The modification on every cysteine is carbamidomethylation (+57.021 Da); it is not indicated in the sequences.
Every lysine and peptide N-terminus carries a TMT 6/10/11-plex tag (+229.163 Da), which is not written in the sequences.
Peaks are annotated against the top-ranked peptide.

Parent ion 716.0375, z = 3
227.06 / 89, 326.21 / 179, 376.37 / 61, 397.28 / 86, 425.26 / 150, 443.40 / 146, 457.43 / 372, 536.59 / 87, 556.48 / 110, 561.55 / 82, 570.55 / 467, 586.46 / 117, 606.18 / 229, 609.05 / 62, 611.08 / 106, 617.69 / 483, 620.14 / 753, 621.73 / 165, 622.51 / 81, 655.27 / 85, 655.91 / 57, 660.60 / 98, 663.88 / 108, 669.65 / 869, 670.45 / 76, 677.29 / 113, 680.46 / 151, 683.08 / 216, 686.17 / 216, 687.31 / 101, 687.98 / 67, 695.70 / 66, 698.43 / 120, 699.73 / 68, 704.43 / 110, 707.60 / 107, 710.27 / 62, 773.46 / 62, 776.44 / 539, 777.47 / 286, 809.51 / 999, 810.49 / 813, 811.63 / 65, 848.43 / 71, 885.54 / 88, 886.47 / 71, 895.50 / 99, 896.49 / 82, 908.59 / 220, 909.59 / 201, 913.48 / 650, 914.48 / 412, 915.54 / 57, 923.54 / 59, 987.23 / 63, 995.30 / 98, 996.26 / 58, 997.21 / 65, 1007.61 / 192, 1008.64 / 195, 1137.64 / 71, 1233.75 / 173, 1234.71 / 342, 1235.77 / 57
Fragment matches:
m/z 457.43: b_6^2
m/z 561.55: b_8-18^2
m/z 570.55: b_8^2
m/z 611.08: b_9-18^2
m/z 617.69: y_10^2
m/z 620.14: b_9^2
m/z 660.60: b_10-18^2
m/z 669.65: b_10^2
m/z 686.17: y_11^2
m/z 710.27: prec-18^3
m/z 776.44: b_5
m/z 777.47: b_5 isotope
m/z 809.51: y_6
m/z 885.54: a_6
m/z 895.50: b_6-18
m/z 908.59: y_7
m/z 913.48: b_6
m/z 914.48: b_6 isotope
m/z 1007.61: y_8
m/z 1233.75: y_10
Top hit: MQTADHPEVVPFLYNR (strong, 90%)
PTMs: only the fixed ones
Theoretical neutral mass: 2145.0880 Da
Protein match: Death domain-associated protein 6 (DAXX, Q9UER7)
Position in protein: 76-91
Order not shown by the fragments: M1-D5, P7-E8, P11-R16

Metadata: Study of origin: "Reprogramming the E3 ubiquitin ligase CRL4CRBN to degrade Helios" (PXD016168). Species: Homo sapiens. Sample details: run type: fraction series; strain: Jurkat; material: cells; health: T-cell acute lymphoblastic leukemia cell line; time: 4 hours; tmt channels: vehicle (DMSO) x3, ALV1 1 µM, ALV2 1 µM; fraction: 15. Digestion enzyme: trypsin. Spectra were recorded on Orbitrap Fusion Lumos using CID fragmentation. Fragments were measured at unit resolution, so match them within 0.5 m/z.